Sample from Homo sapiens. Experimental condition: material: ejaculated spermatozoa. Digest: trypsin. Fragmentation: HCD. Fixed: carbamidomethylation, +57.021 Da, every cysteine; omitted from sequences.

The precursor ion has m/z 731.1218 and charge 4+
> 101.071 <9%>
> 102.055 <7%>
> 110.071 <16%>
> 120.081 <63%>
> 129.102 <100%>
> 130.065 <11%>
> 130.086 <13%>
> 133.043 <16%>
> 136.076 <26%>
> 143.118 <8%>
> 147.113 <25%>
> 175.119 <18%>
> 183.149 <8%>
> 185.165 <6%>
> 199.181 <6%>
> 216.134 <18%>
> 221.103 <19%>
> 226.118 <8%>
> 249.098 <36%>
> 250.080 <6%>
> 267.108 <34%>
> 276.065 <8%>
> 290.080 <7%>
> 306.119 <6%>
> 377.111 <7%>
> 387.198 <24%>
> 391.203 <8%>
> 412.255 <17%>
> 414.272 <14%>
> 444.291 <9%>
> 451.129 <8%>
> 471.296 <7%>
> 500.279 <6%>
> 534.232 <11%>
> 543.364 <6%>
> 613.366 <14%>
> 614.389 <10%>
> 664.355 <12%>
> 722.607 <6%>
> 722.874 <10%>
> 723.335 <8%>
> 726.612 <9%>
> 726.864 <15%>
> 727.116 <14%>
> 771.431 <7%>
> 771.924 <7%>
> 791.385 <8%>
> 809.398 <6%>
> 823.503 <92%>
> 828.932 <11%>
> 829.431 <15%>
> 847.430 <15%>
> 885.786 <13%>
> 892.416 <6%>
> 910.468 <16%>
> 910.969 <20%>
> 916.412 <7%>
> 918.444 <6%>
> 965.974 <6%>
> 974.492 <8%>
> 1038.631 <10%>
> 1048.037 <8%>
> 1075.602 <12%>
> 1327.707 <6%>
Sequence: EHGLDKFFQYDTLCESKPLAQGPLK (99%)
Modifications: only the fixed ones
Calculated monoisotopic mass: 2920.4429 Da
Matched intensity: 72%
Bond coverage: 10 of 24
Protein match: Cytosolic 5'-nucleotidase 1B (NT5C1B, Q96P26)
Location: 483-507
Observed mass: 2920.458 Da
Residues whose order the peaks leave open: E1-H2, G3-F7, F8-Q9, D11-L13, C14-E15, S16-K17, P18-L19, A20-Q21, G22-L24
Explained peaks:
- 147.113: y1
- 414.272: y4
- 613.366: y6
- 823.503: y8
- 412.255: y8++
- 1038.631: y10
- 1327.707: y12
- 664.355: y12++
- 828.932: y15++
- 910.468: y16++
- 1048.037: y18++
- 885.786: y23+++
- 267.108: b2
- 129.102: y1-H2O
- 130.086: y1-NH3
- 965.974: y17-NH3++
- 249.098: b2-H2O
- 306.119: b3-H2O
- 534.232: b5-H2O
- 809.398: b7-H2O
- 102.055: a1
- 726.612: p-H2O++++
- 726.864: p-NH3++++
- 974.492: p+++
- 216.134: int SK
- 290.080: int CE
- 377.111: int CES
- 101.071: immonium Q
- 110.071: immonium H
- 120.081: immonium F
- 133.043: immonium C(cam)
- 136.076: immonium Y
- 727.116: p-NH3++++ M+1
- 829.431: y15++ M+1
- 910.969: y16++ M+1